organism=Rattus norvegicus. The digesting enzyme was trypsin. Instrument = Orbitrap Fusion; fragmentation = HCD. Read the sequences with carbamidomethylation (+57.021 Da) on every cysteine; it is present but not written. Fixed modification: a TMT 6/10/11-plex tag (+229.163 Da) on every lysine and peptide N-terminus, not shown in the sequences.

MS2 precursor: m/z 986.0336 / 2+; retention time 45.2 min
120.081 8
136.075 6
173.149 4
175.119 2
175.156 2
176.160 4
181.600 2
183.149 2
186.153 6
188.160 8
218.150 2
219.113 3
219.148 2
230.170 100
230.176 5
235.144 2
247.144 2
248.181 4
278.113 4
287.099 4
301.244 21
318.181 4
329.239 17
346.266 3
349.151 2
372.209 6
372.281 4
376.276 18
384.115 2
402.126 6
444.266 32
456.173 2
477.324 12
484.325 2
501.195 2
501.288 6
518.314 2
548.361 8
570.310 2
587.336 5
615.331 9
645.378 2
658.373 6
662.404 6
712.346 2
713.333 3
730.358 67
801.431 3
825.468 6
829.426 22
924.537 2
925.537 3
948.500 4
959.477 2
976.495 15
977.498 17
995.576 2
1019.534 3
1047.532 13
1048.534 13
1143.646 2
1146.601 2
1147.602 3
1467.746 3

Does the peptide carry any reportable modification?
None to report.

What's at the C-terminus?
That is lysine (K).

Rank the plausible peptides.
VDGNDVFAVYNATK
Reliability: 99%
Alternative assignments: none close

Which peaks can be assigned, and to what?
120.081 (immonium F), 136.075 (immonium Y), 219.113 (int(FA)), 219.148 (int(VF-CO)), 230.170 (tag ion), 247.144 (int(VF)), 278.113 (int(YN)), 287.099 (int(DGN)), 301.244 (a1), 318.181 (int(VFA)), 329.239 (b1), 349.151 (int(YNA)), 376.276 (y1), 402.126 (int(DGND)), 444.266 (b2), 477.324 (y2), 501.288 (b3), 548.361 (y3), 587.336 (a4), 615.331 (b4), 645.378 (y4-NH3), 662.404 (y4), 712.346 (b5-H2O), 713.333 (b5-NH3), 730.358 (b5), 801.431 (a6), 825.468 (y5), 829.426 (b6), 924.537 (y6), 948.500 (a7), 959.477 (b7-NH3), 976.495 (b7), 977.498 (b7 isotope), 995.576 (y7), 1019.534 (a8), 1047.532 (b8), 1048.534 (b8 isotope), 1146.601 (b9)